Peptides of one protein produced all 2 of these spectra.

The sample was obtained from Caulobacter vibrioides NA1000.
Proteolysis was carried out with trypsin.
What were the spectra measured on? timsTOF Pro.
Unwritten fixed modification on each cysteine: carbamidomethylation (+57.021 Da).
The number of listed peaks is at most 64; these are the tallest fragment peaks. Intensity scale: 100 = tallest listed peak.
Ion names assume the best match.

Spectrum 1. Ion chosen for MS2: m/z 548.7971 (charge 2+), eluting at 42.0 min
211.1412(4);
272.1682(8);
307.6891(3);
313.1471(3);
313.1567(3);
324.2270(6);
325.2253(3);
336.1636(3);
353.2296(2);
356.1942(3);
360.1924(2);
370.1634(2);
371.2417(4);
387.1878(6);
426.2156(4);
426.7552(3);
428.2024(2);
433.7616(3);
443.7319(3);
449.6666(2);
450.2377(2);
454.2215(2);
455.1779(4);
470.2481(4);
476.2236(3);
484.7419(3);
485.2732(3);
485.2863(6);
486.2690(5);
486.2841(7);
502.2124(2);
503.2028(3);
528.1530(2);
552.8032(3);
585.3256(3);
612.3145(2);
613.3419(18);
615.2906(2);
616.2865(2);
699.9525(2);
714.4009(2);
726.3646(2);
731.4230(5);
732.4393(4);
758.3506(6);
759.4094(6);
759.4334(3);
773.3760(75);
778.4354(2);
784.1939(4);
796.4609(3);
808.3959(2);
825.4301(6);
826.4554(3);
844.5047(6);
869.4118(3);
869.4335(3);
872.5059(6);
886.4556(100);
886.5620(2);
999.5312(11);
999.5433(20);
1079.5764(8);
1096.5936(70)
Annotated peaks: y2 +PR (272.1682), y3 +V (371.2417), y4 +N (485.2863), y5 +Q (613.3419), y6 +C (773.3760), y6²⁺ (387.1878), y7 +I (886.4556), y7²⁺ (443.7319), y8 +I (999.5433), b2 +PI (211.1412), b3 +I (324.2270), b5 +CQ (612.3145), b6 +N (726.3646), b7 +V (825.4301), y3-H2O (353.2296), y7-NH3 (869.4335), b7-NH3 (808.3959), parent (1096.5936)
Leading candidate: PIICQNVPR
Probability: 99%

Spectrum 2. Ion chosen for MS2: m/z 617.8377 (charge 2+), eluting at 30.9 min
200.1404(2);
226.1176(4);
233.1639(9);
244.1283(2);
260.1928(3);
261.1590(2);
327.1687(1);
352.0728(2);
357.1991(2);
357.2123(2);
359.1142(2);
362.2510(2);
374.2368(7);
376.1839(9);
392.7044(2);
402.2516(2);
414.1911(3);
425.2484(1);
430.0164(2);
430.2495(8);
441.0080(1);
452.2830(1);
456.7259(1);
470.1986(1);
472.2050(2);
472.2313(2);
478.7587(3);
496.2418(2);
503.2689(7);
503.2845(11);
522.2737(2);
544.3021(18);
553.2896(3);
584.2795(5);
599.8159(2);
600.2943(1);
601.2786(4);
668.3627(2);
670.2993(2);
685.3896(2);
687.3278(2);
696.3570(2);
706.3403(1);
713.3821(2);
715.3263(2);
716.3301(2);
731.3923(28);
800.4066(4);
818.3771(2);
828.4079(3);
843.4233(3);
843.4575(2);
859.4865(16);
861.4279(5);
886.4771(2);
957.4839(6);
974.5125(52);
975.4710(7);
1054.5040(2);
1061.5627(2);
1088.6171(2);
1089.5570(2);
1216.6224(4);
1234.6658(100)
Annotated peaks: y2 +LK (260.1928), y3 +N (374.2368), y4 +E (503.2845), y6 +ID (731.3923), y7 +K (859.4865), y7²⁺ (430.2495), y8 +D (974.5125), y9²⁺ +L (544.3021), b2 +FL (261.1590), b3 +D (376.1839), b7 (861.4279), b8 +N (975.4710), y3-NH3 (357.2123), y5-H2O (600.2943), y5-NH3 (601.2786), y6-H2O (713.3821), y6-H2O²⁺ (357.1991), y8-H2O²⁺ (478.7587), b7-H2O (843.4233), b8-H2O (957.4839), a2 (233.1639), parent (1234.6658), DK internal (244.1283), IDEN internal (472.2050)
Leading candidate: FLDKIDENLK
Probability: 99%

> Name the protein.
Isocitrate dehydrogenase [NADP] (CCNA_02607, A0A0H3C9I5).

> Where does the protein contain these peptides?
PIICQNVPR (111-119), FLDKIDENLK (390-399).

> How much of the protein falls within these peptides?
That is 19 of 403 residues, so 5%.